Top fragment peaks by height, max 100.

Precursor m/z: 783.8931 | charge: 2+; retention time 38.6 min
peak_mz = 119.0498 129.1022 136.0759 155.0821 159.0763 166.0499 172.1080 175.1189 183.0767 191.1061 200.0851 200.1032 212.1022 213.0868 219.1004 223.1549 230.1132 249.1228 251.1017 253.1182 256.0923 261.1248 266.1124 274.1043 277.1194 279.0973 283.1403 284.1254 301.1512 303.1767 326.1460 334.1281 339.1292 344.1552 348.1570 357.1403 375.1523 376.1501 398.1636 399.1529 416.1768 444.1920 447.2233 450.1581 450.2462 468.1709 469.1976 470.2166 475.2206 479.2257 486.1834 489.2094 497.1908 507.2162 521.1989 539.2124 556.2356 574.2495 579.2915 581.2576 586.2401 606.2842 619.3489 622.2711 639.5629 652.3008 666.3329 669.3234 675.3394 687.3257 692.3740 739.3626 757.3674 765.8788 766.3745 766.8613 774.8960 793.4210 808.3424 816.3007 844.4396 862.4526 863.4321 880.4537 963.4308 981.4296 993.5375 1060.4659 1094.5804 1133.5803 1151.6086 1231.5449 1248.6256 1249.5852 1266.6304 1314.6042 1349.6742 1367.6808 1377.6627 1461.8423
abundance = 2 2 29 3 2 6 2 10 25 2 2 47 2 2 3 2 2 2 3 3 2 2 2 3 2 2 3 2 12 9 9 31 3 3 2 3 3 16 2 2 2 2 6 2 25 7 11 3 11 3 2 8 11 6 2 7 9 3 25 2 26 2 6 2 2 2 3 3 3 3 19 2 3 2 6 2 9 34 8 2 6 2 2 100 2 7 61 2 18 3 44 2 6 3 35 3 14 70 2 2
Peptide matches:
1) AQTDGTLSTLEFQR (0.99)
Theoretical neutral mass: 1565.7686 Da | Precursor mass error: +2.0 ppm | Bond coverage: 12 of 13 | Source protein: Charged multivesicular body protein 4a (CHMP4A, Q9BY43) | Residues: 77-90 | Taxon: Homo sapiens | Precursor neutral mass: 1565.772 Da | Order not fixed by the main ion series: A1-Q2
What each peak is:
* 159.08 = GT internal
* 172.11 = a2
* 175.12 = y1
* 183.08 = b2-NH3
* 200.10 = b2
* 212.10 = QT-H2O internal
* 230.11 = QT internal
* 249.12 = EF-CO internal
* 256.09 = TDG-H2O internal
* 274.10 = TDG internal
* 277.12 = EF internal
* 283.14 = b3-H2O
* 284.13 = b3-NH3
* 301.15 = b3
* 303.18 = y2
* 375.15 = TDGT internal
* 398.16 = b4-H2O
* 399.15 = b4-NH3
* 416.18 = b4
* 450.25 = y3
* 556.24 = b6-H2O
* 574.25 = b6
* 579.29 = y4
* 669.32 = b7-H2O
* 687.33 = b7
* 692.37 = y5
* 739.36 = y13-H2O 2+
* 793.42 = y6
* 863.43 = y7-NH3
* 880.45 = y7
* 993.54 = y8
* 1094.58 = y9
* 1151.61 = y10
* 1248.63 = y11-H2O
* 1266.63 = y11
* 1349.67 = y12-H2O
* 1367.68 = y12

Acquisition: This one is from Homo sapiens. Fragmentation = HCD.